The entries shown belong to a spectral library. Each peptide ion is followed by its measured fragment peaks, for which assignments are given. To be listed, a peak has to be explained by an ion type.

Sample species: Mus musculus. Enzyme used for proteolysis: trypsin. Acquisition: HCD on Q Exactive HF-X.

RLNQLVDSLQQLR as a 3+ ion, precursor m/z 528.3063
175.119	64	y1
288.202	16	y2
416.259	16	y3
512.294	100	b4
544.320	47	y4
625.378	64	b5
657.404	12	y5
724.448	11	b6
744.437	25	y6
859.462	72	y7
908.496	7	b8-18
926.514	13	b8
958.532	18	y8
Confidence: secure, 99%

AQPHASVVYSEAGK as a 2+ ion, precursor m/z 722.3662
110.072	21	Imm-H
129.103	30	y1-18
147.113	16	y1
183.076	32	b2-17
200.103	59	b2
204.134	33	y2
207.124	24	internal PH-28
235.119	100	internal PH
275.172	29	y3
306.156	19	internal PHA
377.197	15	y7^2
393.188	5	internal PHAS
404.215	9	y4
434.213	10	b4
491.246	13	y5
574.290	44	y11^2
591.324	12	internal PHASVV
622.816	95	y12^2
654.310	17	y6
753.380	14	y7
852.448	8	y8
921.458	3	y9-18
939.478	34	y9
1010.513	58	y10
1147.579	13	y11
1169.563	4	b11
1244.623	33	y12
Confidence: secure, 99%

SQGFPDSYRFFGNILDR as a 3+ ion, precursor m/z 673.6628
175.119	29	y1
199.072	9	b2-17
213.087	4	internal PD
216.098	43	b2
256.092	9	b3-17
273.119	35	b3
386.204	2	y3-17
392.193	9	a4
403.163	2	b4-17
403.229	2	y3
420.187	2	b4
569.315	2	y9^2
687.377	4	y6
694.358	38	y11^2
751.872	7	y12^2
791.885	9	y13-17^2
800.398	100	y13^2
873.932	10	y14^2
902.444	91	y15^2
957.956	8	y16-17^2
Confidence: secure, 99%

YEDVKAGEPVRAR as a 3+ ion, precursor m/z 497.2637
136.076	100	Imm-Y
175.119	16	y1
265.118	38	a2
293.113	15	b2
299.693	19	y5^2
361.553	5	y10^3
392.725	7	y7^2
399.894	5	y11^3
408.140	27	b3
428.243	27	y8^2
492.292	36	y9^2
541.826	24	y10^2
599.338	47	y11^2
663.860	22	y12^2
767.410	3	y7-17
855.488	3	y8
Confidence: secure, 99%

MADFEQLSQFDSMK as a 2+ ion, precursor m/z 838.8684
120.081	100	Imm-F
129.102	100	y1-18
147.113	43	y1
175.090	50	a2
201.124	27	internal LS
203.085	36	b2
242.150	49	internal QL
318.112	96	b3
365.185	32	y3
392.143	18	internal DFE
405.180	11	internal FEQ
437.184	25	a4
463.185	9	y4-17
465.180	11	b4
480.210	26	y4
520.202	7	internal DFEQ
627.278	35	y5
755.333	16	y6
842.368	85	y7
955.454	51	y8
1066.496	25	y9-17
1083.514	35	y9
1212.560	27	y10
1359.631	14	y11
1474.653	12	y12
1545.683	7	y13
Confidence: secure, 99%

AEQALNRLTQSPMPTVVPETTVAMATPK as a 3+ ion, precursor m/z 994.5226
227.102	4	internal PE
244.166	6	y2
280.165	12	internal PTV-18
298.176	16	internal PTV
329.146	4	b3
345.216	3	y3
397.246	9	internal PTVV
400.182	3	b4
485.284	12	internal NRLT
573.298	10	y11^2
597.817	6	b11-18^2
606.818	5	b11^2
618.328	6	y6
625.338	4	internal PMPTVV
712.362	6	b13-17^2
720.872	5	b13^2
771.415	6	y15^2
783.401	6	b7
896.502	8	b8
919.488	8	y9
997.542	10	b9
1125.599	20	b10
1145.587	100	y11
1194.620	11	b11-18
1212.627	26	b11
1244.658	23	y12
1343.721	5	y13
1412.729	11	a13
1440.729	52	b13
1541.829	16	y15
1737.880	3	b16
1836.980	6	b17
Confidence: secure, 99%